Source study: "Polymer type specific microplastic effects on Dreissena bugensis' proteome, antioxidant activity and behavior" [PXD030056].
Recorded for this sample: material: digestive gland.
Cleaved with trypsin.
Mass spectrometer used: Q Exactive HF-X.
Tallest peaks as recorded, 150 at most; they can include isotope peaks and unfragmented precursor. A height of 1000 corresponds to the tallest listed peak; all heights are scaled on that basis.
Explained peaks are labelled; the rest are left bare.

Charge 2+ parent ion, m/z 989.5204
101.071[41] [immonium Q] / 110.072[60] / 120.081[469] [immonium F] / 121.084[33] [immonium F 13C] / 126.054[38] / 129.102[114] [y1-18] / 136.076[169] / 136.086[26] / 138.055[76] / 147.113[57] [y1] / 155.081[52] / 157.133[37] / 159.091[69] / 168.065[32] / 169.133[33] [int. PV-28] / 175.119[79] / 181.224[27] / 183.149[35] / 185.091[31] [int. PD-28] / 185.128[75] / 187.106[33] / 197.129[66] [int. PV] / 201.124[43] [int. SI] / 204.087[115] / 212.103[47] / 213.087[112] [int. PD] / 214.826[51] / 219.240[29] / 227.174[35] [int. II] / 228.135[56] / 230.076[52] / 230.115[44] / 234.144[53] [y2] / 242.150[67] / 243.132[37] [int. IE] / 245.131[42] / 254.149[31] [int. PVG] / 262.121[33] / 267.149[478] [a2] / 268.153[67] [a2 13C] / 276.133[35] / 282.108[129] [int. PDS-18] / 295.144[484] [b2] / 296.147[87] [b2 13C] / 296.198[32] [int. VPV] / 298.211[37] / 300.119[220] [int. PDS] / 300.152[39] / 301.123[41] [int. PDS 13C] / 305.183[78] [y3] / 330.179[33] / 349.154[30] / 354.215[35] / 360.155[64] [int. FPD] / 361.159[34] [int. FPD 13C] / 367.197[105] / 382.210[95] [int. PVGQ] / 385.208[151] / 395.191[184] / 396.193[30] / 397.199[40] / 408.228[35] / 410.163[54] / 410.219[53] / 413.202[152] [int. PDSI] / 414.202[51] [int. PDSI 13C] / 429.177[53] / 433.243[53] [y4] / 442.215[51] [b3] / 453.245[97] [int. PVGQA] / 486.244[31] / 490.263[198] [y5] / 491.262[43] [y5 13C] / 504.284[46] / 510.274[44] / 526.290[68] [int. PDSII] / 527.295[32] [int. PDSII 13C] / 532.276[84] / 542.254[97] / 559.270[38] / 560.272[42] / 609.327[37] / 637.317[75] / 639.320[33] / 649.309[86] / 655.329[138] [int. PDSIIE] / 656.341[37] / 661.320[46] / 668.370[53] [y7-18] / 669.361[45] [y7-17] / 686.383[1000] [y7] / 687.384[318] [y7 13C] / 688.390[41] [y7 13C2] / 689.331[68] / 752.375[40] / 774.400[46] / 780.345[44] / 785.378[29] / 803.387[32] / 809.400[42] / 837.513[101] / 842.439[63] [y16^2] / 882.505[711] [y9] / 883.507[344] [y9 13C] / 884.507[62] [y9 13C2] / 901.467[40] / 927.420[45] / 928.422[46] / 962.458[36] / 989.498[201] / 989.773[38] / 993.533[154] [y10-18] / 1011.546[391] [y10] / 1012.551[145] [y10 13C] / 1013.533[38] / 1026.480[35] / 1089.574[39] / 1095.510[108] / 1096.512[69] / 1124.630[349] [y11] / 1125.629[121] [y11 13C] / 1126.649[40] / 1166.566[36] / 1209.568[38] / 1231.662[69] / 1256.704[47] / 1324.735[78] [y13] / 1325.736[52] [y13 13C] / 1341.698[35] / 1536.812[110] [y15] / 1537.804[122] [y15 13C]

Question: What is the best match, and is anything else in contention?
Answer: FFFPDSIIEPVPVGQASK
Confidence in the match: confident, 99%